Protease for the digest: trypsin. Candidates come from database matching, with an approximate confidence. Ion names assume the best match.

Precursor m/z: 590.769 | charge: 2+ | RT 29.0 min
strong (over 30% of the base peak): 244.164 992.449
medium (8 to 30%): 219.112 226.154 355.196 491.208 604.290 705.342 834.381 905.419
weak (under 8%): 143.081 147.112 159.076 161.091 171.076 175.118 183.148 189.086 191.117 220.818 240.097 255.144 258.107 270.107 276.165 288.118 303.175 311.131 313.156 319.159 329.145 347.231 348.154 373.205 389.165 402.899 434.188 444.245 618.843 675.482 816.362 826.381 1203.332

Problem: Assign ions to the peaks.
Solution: {"y1": 147.112, "internal SA": 159.076, "a2": 161.091, "b2-H2O": 171.076, "b2": 189.086, "b3-H2O": 258.107, "internal SAE-H2O": 270.107, "internal SAE": 288.118, "y3": 319.159, "b4-H2O": 329.145, "internal TSAE": 389.165, "y4": 434.188, "y5": 491.208, "y6": 604.290, "y7": 705.342, "y8-H2O": 816.362, "y8": 834.381, "y9": 905.419, "y10": 992.449}

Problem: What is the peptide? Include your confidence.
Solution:
* STSAETIGDGDK, 0.99

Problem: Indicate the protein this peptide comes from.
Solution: La-related protein 1A (LARP1A, Q940X9), residues 365 to 376 (other genes whose proteins hold it: 3).

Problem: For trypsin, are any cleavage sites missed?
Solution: Zero.

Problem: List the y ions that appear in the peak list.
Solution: y1, y3, y4, y5, y6, y7, y8, y9 and y10.

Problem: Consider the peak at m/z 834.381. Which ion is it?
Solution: The peak at m/z 834.381 belongs to y8, i.e. the last 8 residues (ETIGDGDK), charge 1+.